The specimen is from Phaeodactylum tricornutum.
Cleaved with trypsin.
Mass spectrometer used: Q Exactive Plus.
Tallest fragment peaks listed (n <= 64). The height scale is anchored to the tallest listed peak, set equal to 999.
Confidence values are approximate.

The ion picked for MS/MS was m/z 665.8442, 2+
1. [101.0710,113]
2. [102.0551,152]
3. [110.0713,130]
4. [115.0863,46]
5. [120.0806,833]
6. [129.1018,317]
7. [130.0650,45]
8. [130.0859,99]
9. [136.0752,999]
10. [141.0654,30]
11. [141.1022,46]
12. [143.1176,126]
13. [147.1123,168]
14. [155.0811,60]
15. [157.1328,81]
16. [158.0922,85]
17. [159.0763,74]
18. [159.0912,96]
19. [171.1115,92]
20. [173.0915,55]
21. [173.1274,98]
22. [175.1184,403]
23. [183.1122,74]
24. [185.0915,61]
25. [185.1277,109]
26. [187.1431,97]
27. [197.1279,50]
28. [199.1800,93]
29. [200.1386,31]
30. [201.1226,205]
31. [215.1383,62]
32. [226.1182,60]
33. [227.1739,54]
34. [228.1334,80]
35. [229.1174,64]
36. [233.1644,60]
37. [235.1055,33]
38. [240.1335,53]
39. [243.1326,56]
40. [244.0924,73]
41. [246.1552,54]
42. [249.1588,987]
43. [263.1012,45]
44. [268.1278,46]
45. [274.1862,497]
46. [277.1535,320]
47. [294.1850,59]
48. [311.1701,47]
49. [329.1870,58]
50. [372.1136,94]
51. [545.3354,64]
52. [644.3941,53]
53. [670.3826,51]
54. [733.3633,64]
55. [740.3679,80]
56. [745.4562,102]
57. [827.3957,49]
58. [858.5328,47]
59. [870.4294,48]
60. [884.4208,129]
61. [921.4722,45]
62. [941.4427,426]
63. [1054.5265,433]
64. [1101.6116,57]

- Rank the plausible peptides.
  {"YILGGSGFFDVR": 0.99}

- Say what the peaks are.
  120.0806,imm(F)
136.0752,imm(Y)
143.1176,int LG-CO
158.0922,y1-NH3
171.1115,int LG
175.1184,y1
199.1800,int IL-CO
227.1739,int IL
228.1334,int LGG
235.1055,int FD-CO
249.1588,a2
263.1012,int FD
274.1862,y2
277.1535,b2
740.3679,y6
827.3957,y7
884.4208,y8
941.4427,y9
1054.5265,y10